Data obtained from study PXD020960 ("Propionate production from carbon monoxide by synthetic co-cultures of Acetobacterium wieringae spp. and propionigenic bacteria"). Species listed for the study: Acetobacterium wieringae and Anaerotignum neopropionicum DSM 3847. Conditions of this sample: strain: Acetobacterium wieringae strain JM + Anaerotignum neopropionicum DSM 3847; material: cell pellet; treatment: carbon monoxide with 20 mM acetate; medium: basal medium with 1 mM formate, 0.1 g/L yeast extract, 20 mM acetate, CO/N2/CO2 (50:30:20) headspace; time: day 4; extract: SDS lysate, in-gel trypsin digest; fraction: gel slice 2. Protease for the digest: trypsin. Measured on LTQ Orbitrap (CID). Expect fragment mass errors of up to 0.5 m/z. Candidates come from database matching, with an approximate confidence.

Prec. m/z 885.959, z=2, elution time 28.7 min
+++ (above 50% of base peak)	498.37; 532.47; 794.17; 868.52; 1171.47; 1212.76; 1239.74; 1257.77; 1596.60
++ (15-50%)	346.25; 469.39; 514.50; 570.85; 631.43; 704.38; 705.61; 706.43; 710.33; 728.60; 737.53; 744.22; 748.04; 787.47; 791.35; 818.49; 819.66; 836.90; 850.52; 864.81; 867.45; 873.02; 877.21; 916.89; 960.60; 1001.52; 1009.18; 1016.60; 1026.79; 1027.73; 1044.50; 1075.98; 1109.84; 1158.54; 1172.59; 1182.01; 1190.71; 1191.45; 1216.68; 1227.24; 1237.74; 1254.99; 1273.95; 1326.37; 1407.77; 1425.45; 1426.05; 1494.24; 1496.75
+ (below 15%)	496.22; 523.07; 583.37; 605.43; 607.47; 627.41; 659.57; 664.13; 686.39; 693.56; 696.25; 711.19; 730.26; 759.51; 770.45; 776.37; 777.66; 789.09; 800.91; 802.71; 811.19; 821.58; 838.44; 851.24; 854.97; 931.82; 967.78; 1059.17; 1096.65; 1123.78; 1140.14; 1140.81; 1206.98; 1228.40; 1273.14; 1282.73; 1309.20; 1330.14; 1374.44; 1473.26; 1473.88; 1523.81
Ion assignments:
mz,ion
498.37,y4
627.41,y5
787.47,y6
1044.50,y9
1158.54,y10
1257.77,y11
728.60,y13++
836.90,y15++
770.45,y6-NH3
496.22,b5-H2O
710.33,b7-NH3
838.44,b9-NH3
877.21,prec-H2O++
Best match: VDTVVVNGAEC[+57.0215]EPLLR
Match confidence: 99%
Modifications: carbamidomethylation on C11
Share of listed intensity explained: 17%
Bond coverage: 8 of 15
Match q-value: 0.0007
Species: Acetobacterium wieringae
Neutral mass: 1769.903 Da
Order taken from the database: D2-T3, G8-E10, P13-R16